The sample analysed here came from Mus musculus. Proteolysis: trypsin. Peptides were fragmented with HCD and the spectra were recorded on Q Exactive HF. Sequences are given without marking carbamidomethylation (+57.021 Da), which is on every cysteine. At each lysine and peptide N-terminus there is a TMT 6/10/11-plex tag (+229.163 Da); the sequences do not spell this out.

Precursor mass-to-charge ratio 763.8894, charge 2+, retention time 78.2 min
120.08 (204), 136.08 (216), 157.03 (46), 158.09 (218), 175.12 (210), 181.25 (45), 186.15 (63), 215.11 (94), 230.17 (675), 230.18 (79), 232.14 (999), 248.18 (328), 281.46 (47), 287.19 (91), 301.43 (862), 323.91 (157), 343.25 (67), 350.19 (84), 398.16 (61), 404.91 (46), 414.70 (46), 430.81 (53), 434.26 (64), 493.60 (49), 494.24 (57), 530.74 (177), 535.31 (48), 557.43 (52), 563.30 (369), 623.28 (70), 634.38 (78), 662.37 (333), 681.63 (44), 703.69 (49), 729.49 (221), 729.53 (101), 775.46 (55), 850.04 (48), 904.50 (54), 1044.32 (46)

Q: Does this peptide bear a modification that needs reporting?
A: No, there is none to report.

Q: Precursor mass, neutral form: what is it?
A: In daltons, 1525.764, from (m/z − 1.00728) × 2.

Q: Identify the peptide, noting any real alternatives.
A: GFEVIEEFDGR
Match confidence: 99%
Alternative assignments: none found

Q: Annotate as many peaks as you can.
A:
175.12	y1
232.14	y2
494.24	y4
623.28	y5
287.19	b1
434.26	b2
563.30	b3
662.37	b4
775.46	b5
904.50	b6
158.09	y1-NH3
215.11	y2-NH3
535.31	a3
634.38	a4
120.08	imm F
230.17	cleaved tag

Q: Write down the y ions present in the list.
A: y1, y2, y4 and y5.

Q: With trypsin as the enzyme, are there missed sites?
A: There are none.

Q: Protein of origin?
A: Tight junction protein 2 (Tjp2, Q9Z0U1), residues 116 to 126.